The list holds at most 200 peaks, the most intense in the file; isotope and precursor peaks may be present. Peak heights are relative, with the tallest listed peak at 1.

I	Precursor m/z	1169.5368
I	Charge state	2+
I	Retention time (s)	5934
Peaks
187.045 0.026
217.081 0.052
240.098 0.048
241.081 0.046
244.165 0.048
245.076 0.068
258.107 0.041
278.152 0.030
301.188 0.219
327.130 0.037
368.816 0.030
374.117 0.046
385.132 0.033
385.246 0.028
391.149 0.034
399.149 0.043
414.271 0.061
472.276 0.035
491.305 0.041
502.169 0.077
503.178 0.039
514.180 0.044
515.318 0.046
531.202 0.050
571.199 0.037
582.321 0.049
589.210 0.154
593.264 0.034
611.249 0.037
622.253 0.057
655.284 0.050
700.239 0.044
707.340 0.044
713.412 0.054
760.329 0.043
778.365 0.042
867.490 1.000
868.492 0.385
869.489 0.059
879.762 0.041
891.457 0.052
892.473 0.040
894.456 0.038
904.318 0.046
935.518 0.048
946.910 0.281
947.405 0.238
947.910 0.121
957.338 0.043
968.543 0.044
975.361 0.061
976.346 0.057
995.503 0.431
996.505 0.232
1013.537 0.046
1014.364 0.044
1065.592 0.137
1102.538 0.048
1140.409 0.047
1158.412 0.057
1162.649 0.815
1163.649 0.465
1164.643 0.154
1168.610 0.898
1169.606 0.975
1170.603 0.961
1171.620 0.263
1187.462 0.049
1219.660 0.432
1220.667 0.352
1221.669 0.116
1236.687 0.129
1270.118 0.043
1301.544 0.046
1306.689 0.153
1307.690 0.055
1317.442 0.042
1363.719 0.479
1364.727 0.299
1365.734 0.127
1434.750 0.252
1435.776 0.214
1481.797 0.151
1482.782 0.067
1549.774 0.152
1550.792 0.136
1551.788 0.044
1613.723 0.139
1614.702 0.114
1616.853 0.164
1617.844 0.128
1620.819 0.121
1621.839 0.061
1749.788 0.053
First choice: DEEQSEADAGSGPPTPGPTTLGPK (99%)
Error: -0.8 ppm; Explained intensity: 48%; Backbone bonds with an ion: 19 of 23; Protein match: Helicase SRCAP (SRCAP, Q6ZRS2); Residues: 558-581; Measured neutral mass: 2337.059 Da; Order not fixed by the main ion series: D1-E2, P16-G17, P18-T19, P23-K24
Annotated peaks:
mz,ion
867.490,y9
1162.649,y12
1363.719,y15
1163.649,y12 isotope
1219.660,y13
868.492,y9 isotope
1220.667,y13 isotope
1364.727,y15 isotope
1434.750,y16
301.188,y3
1164.643,y12 2nd isotope
589.210,b5
1306.689,y14
1549.774,y17
1065.592,y11
1365.734,y15 2nd isotope
1620.819,y18
1221.669,y13 2nd isotope
502.169,b4
245.076,b2
414.271,y4
975.361,b9
869.489,y9 2nd isotope
1158.412,b12-H2O
1307.690,y14 isotope
713.412,y7
217.081,a2
244.165,y2
240.098,int EQ-H2O
374.117,b3
515.318,y5
904.318,b8
1014.364,b10-H2O
968.543,y10
700.239,b6-H2O
957.338,b9-H2O
258.107,int EQ
571.199,b5-H2O

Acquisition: organism=Homo sapiens. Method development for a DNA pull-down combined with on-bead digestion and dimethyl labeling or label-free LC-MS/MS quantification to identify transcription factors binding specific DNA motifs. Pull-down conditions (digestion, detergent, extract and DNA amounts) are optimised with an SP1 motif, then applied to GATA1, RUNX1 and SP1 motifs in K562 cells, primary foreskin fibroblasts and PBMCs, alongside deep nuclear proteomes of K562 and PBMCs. Protein cleavage by trypsin. Precursors were fragmented using HCD.